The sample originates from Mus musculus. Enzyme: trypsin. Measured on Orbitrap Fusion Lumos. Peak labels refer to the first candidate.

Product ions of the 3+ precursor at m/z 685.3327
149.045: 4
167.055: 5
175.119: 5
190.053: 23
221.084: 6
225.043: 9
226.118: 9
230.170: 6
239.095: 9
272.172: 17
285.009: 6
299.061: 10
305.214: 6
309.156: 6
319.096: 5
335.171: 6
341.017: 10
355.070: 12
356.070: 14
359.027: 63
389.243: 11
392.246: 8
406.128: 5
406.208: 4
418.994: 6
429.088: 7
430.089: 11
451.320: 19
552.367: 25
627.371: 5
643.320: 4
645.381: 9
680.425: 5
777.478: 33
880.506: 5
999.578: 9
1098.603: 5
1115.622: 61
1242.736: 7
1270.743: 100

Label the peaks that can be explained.
451.320 y1 +K[TMTpro]; 552.367 y2 +T; 680.425 y3 +Q; 777.478 y4 +P; 389.243 y4 2+; 1242.736 y9; 190.053 b1 +[Acetyl]-M[Oxidation]; 319.096 b2 +E; 406.128 b3 +S; 305.214 tag ion

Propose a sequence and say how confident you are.
[Acetyl]-M[Oxidation]ESPAAS[Phospho]PPASLPQTK[TMTpro] [0.85] or [Acetyl]-M[Oxidation]ESPAASPPAS[Phospho]LPQTK[TMTpro] [0.10]

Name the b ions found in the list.
b1, b2 and b3.

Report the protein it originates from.
Dual specificity mitogen-activated protein kinase kinase 3 (Map2k3, O09110), residues 1 to 16.